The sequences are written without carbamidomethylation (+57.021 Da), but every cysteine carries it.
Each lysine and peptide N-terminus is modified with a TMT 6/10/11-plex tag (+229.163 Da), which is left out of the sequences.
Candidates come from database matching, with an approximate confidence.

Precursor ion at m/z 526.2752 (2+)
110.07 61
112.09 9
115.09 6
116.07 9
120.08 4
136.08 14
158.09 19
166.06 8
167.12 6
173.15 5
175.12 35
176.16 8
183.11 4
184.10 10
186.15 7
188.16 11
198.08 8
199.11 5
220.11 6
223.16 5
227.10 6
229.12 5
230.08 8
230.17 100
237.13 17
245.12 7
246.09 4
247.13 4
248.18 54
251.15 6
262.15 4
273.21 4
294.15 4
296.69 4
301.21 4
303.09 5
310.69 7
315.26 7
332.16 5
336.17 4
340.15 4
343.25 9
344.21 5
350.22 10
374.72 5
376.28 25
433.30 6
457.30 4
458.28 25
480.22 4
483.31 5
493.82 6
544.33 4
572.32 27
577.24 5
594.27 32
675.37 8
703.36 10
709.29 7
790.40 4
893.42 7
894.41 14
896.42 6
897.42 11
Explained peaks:
175.12: y1+
262.15: y2+
480.22: y4+
594.27: y5+
709.29: y6+
343.25: b1+
458.28: b2+
572.32: b3+
703.36: b4+
790.40: b5+
158.09: y1-NH3+
245.12: y2-NH3+
332.16: y3-NH3+
577.24: y5-NH3+
315.26: a1+
544.33: a3+
675.37: a4+
112.09: imm(R-NH3)
230.17: tag ion
Sequences that fit:
#1 IDNMSSR (confidence 0.99)
Modifications: only the fixed ones
Molecular formula: C39[13C]4H75N12[15N]O15S
Mass error: +2.6 ppm
Backbone bonds with an ion: 6 of 6
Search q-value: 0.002
From protein: G protein coupled receptor (GPCR P.f, A0A140KKP8)
Species: Plasmodium falciparum
Precursor neutral mass: 1050.536 Da
Residues the ladder does not order: none

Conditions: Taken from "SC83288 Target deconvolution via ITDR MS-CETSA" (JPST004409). Species: Plasmodium falciparum. Conditions of this sample: run type: fraction series; material: live cells; treatment: SC83288 dose series and vehicle (DMSO); thermal challenge temperature: 37 °C; TMT channels: 10-point SC83288 concentration range and DMSO; fraction: 8. Enzyme used for proteolysis: trypsin. MS instrument: Q Exactive | fragmentation: HCD.